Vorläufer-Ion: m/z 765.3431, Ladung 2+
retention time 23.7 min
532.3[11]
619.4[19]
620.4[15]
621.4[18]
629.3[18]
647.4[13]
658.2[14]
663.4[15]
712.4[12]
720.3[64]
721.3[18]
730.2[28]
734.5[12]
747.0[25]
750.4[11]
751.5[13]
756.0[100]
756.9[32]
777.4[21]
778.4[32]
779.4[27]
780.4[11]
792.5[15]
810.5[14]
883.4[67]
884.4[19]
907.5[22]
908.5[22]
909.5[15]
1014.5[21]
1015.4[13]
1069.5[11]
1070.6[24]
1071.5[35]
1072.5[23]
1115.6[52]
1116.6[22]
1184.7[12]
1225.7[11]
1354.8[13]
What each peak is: 663.4 y6; 720.3 y7; 883.4 y8; 1014.5 y9; 1115.6 y10; 647.4 b6; 810.5 b7; 629.3 b6-H2O; 792.5 b7-H2O; 619.4 a6; 756.0 precursor-H2O 2+; 721.3 y7 isotope; 884.4 y8 isotope; 1015.4 y9 isotope; 1116.6 y10 isotope
Suggested sequence: VDSITMYGN[Deamidated]GNETK
Confidence: tentative, 50%
Next best: VDSITMYGNGN[Deamidated]ETK [speculative, 30%]; something else [speculative, 20%]

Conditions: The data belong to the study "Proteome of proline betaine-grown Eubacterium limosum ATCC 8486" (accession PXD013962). The origin of the sample is Eubacterium limosum. The protease here was trypsin. Run on Orbitrap Fusion. MS2 resolution: low (0.5 m/z tolerance).